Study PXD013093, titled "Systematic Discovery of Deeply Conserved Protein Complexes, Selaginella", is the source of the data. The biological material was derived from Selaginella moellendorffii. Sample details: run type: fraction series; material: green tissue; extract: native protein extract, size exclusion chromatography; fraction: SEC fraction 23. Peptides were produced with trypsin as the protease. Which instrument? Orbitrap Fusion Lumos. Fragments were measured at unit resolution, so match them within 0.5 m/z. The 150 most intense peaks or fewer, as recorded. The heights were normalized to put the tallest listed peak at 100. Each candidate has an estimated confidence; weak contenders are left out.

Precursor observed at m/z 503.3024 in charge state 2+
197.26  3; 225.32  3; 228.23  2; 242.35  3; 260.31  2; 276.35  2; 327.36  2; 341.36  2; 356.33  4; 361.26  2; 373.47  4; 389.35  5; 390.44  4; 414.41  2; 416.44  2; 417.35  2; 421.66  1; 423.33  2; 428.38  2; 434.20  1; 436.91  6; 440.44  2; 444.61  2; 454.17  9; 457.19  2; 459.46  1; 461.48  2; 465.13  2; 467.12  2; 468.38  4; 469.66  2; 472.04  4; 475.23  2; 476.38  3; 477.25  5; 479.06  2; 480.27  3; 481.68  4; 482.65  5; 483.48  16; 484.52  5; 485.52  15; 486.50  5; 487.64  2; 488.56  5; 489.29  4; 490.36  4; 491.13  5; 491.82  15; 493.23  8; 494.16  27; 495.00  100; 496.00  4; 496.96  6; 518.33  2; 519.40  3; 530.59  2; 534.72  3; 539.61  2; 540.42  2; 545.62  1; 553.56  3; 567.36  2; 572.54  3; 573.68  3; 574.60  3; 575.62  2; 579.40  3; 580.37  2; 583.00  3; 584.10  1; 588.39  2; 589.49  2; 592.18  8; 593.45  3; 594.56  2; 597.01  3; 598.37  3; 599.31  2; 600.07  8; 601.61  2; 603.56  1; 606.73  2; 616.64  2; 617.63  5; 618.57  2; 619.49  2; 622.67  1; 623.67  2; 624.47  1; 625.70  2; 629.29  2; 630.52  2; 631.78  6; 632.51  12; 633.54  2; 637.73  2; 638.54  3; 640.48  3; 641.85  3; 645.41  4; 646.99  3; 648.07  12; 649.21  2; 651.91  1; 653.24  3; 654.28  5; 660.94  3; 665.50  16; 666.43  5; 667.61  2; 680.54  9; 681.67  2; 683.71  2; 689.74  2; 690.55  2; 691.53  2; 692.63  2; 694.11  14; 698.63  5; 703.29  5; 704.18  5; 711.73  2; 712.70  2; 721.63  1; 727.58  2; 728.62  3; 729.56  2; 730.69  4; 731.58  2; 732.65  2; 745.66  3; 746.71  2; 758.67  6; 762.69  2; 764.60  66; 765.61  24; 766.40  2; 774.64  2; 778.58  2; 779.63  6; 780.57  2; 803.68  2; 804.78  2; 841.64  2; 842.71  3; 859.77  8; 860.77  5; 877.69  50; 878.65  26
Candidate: KIVFELEK
Posterior probability: 99%
PTMs: none | Monoisotopic mass: 1004.5906 Da | Mass error: -0.4 ppm | Bond coverage: 6 of 7 | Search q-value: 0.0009 | Organism: Selaginella moellendorffii | Observed mass: 1004.590 Da | Stretches of unproven order: E7-K8
Matched peaks: 225.32 = b(2)-NH3, 242.35 = b(2), 276.35 = y(2), 389.35 = y(3), 488.56 = b(4), 617.63 = b(5), 618.57 = b(5) 13C, 665.50 = y(5), 666.43 = y(5) 13C, 730.69 = b(6), 731.58 = b(6) 13C, 764.60 = y(6), 765.61 = y(6) 13C, 877.69 = y(7), 878.65 = y(7) 13C